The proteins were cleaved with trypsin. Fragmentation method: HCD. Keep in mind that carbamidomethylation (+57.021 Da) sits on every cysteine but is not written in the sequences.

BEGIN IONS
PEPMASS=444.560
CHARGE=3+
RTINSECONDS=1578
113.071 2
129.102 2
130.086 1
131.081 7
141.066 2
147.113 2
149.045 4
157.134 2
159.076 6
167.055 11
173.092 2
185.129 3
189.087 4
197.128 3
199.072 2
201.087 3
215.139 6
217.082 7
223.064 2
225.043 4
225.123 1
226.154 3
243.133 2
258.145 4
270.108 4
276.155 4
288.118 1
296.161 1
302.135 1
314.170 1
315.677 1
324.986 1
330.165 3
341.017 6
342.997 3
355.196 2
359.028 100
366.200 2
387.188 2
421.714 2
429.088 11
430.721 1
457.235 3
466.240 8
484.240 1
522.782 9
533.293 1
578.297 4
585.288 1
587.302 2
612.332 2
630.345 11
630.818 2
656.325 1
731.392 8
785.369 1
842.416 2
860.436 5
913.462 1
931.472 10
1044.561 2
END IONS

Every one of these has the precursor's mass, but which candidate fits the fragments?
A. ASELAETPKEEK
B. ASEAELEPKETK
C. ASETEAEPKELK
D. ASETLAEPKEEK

Candidate A, ASELAETPKEEK.

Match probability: 0.99
What each peak is:
mz,ion
129.102,y1-H2O
130.086,y1-NH3
131.081,a2
141.066,b2-H2O
147.113,y1
159.076,b2
258.145,y2-H2O
270.108,b3-H2O
276.155,y2
288.118,b3
296.161,internal ELA-H2O
302.135,internal AET
314.170,internal ELA
315.677,y5(2+)
330.165,internal SEL
355.196,internal PKE
366.200,y6(2+)
387.188,y3-H2O
421.714,y7-H2O(2+)
430.721,y7(2+)
457.235,y8-H2O(2+)
466.240,y8(2+)
484.240,internal PKEE
522.782,y9(2+)
533.293,y4
578.297,y10-H2O(2+)
587.302,y10(2+)
612.332,y5-H2O
630.345,y5
630.818,y11(2+)
731.392,y6
860.436,y7
913.462,y8-H2O
931.472,y8
1044.561,y9